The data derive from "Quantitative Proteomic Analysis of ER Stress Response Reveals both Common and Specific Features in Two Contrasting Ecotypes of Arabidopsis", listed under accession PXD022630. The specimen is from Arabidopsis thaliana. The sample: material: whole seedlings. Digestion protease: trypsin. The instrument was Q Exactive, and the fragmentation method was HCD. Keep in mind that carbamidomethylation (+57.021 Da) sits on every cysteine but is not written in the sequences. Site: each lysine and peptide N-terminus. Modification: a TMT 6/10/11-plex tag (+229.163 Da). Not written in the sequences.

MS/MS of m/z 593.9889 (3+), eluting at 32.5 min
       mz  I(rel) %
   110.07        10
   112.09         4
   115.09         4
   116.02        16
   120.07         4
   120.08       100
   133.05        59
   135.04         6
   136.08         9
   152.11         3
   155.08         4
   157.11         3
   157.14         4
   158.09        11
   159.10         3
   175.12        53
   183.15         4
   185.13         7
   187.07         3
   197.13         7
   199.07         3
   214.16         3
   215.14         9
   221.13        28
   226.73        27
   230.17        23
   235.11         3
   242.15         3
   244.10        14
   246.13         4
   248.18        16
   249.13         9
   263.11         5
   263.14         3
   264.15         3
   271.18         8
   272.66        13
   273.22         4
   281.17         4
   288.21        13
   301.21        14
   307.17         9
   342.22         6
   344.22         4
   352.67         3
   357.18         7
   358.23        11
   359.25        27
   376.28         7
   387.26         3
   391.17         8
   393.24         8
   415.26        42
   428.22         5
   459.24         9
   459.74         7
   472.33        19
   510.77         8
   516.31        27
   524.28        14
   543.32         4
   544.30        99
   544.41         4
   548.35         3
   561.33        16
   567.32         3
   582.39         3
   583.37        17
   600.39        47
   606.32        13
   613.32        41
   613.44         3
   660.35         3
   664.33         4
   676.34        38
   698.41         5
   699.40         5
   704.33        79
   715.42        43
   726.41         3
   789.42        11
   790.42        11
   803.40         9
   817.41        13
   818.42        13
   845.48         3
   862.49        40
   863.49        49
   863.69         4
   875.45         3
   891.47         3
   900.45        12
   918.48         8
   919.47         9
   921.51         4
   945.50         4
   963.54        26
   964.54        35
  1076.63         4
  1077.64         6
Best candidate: AGGECLTFDQLALR
Match confidence: 0.99
Runners-up: none found
Modified residues: only the fixed ones
Elemental formula: C74[13C]4H127N20[15N]O24S
Calculated monoisotopic mass: 1778.9188 Da
Share of listed intensity explained: 70%
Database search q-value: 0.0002
Peak assignments:
imm. R-NH3: 112.09
imm. F: 120.08
imm. C(cam): 133.05
y1-H2O: 157.11
LA-CO internal: 157.14
y1-NH3: 158.09
y1-NH3 iso1: 159.10
y1: 175.12
LA internal: 185.13
GE internal: 187.07
LT-H2O internal: 197.13
QL-CO internal: 214.16
LT internal: 215.14
TF-CO internal: 221.13
tag ion: 230.17
FD-CO internal: 235.11
QL internal: 242.15
DQ internal: 244.10
TF internal: 249.13
FD internal: 263.11
y2-NH3: 271.18
a1: 273.22
y2: 288.21
b1: 301.21
y3-NH3: 342.22
DQL internal: 357.18
b2: 358.23
y3: 359.25
a3: 387.26
FDQ internal: 391.17
b3: 415.26
DQLA internal: 428.22
y4: 472.33
a4: 516.31
b4: 544.30
y5-NH3: 583.37
y5: 600.39
a5: 676.34
b5: 704.33
y6: 715.42
a6: 789.42
a6 iso1: 790.42
b6: 817.41
b6 iso1: 818.42
y7: 862.49
b7-H2O: 900.45
b7: 918.48
b7 iso1: 919.47
y8: 963.54
y9: 1076.63